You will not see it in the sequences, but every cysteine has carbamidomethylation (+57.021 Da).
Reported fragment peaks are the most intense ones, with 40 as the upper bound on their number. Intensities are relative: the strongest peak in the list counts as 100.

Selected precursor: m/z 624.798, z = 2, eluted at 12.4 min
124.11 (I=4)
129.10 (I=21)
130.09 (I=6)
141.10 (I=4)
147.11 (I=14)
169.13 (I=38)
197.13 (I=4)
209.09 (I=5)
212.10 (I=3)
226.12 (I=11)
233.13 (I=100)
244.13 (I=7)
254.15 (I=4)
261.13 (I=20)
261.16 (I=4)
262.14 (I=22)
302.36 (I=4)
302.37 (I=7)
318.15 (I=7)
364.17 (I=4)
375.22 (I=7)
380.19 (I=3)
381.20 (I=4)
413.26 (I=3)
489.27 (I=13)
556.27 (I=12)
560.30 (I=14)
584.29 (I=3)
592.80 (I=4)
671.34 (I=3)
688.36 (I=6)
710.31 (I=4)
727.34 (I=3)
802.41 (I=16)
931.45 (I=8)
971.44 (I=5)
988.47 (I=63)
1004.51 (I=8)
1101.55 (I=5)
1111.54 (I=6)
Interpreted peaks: a2 = 233.13; y9 = 988.47; y2 = 262.14; y1-H2O = 129.10; b2 = 261.13; y7 = 802.41; y5 = 560.30; y1 = 147.11; y4 = 489.27; y8 = 931.45; y2-H2O = 244.13; b3 = 318.15; y3 = 375.22; y1-NH3 = 130.09; y6 = 688.36; y9-NH3 = 971.44; y10 = 1101.55; b2-CH4SO = 197.13; b3-CH4SO = 254.15; prec-CH4SO++ = 592.80; y6-NH3 = 671.34
Best hit: M[Oxidation]IGENQANIDK
Confidence in the match: confident
Modified residues: oxidation on M1
Share of listed intensity explained: 73%
Backbone bonds with an ion: 10 of 10
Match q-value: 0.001
Protein match: Peptidase M12B domain-containing protein (JBJ86_13460, A0AAN5T1S5)
Order not shown by the fragments: none

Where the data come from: Source organism: Legionella pneumophila. Peptides were produced with trypsin as the protease. Spectra were recorded on Q Exactive using HCD fragmentation.